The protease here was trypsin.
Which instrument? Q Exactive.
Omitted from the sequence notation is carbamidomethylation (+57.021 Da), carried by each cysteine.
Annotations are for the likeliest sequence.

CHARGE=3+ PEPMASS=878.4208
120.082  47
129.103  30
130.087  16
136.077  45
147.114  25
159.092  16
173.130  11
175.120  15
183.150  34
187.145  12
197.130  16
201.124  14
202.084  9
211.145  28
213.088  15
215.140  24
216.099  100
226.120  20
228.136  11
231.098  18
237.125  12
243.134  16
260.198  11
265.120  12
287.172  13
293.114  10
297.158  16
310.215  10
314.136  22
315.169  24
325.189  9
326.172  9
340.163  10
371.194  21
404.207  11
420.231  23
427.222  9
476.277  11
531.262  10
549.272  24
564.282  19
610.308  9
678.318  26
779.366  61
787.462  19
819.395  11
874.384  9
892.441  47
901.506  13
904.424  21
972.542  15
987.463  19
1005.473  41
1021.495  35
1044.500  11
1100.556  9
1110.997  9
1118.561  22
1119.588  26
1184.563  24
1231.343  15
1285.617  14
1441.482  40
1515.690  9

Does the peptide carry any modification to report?
No modification to report.

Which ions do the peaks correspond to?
[(120.082, "imm. F"), (129.103, "y1-H2O+"), (130.087, "y1-NH3+"), (136.077, "imm. Y"), (147.114, "y1+"), (159.092, "imm. W"), (187.145, "int. IT-CO"), (197.130, "int. IT-H2O"), (213.088, "int. TE-H2O"), (215.140, "int. IT"), (231.098, "int. TE"), (237.125, "int. TY-CO"), (243.134, "int. EI"), (260.198, "y2+"), (265.120, "int. TY"), (293.114, "int. YE"), (420.231, "y3+"), (531.262, "y4-H2O+"), (549.272, "y4+"), (610.308, "b10++"), (678.318, "y5+"), (779.366, "y6+"), (874.384, "b7-H2O+"), (987.463, "b8-H2O+"), (1005.473, "b8+"), (1021.495, "y8+"), (1100.556, "b9-H2O+"), (1118.561, "b9+"), (1184.563, "y9+"), (1285.617, "y10+"), (1515.690, "y12+")]

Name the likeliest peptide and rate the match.
  EGFKWDEIITETYELTEECIK (0.98)

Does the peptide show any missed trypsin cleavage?
1: after K4.

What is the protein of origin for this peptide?
(+)-neomenthol dehydrogenase (SDR1, Q9M2E2), residues 114 to 134 (shared; other genes: 3).